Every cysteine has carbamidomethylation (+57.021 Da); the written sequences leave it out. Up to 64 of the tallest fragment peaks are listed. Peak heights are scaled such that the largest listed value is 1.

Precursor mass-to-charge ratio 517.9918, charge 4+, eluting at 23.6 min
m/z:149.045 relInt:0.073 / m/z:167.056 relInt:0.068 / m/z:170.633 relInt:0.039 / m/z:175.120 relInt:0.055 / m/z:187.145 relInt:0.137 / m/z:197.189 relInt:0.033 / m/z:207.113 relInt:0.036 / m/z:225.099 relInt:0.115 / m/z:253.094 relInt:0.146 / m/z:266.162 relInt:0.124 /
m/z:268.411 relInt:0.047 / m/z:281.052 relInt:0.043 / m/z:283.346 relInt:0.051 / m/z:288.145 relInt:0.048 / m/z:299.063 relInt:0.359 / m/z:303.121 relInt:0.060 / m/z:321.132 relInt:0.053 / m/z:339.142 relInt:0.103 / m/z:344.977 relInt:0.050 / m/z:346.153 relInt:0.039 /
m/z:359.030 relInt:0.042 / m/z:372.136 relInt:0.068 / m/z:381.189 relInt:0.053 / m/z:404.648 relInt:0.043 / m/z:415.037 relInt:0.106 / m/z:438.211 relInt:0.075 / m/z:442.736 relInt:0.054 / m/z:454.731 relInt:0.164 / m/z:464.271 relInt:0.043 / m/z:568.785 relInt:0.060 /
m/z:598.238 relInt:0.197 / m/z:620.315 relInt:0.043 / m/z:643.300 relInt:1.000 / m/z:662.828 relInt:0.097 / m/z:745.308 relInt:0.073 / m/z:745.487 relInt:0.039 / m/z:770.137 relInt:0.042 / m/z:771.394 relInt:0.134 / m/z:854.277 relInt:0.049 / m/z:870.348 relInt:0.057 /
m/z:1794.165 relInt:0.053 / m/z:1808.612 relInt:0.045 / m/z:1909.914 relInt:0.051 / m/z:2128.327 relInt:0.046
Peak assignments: y5 (643.300), b5 (598.238), y7++ (454.731), DH internal (253.094), y6 (771.394), HK internal (266.162), SH internal (225.099), b3 (339.142), y11++ (662.828), b4 (438.211), b6 (745.308), PCN internal (372.136), y9++ (568.785), y1 (175.120), b3-H2O (321.132), DHK internal (381.189)
Rank 1: NSHVCFSTLDHKPCNPR [very high]
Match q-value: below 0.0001
Protein's organism: Dicentrarchus labrax
Stretches of unproven order: N1-H3, S7-T8, L9-D10, P13-P16

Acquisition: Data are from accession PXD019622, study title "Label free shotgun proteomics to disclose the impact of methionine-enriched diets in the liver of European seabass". The sample is from Dicentrarchus labrax. Sample conditions: material: liver; time: 85 days of feeding. Digestion: trypsin. Instrument used: Q Exactive.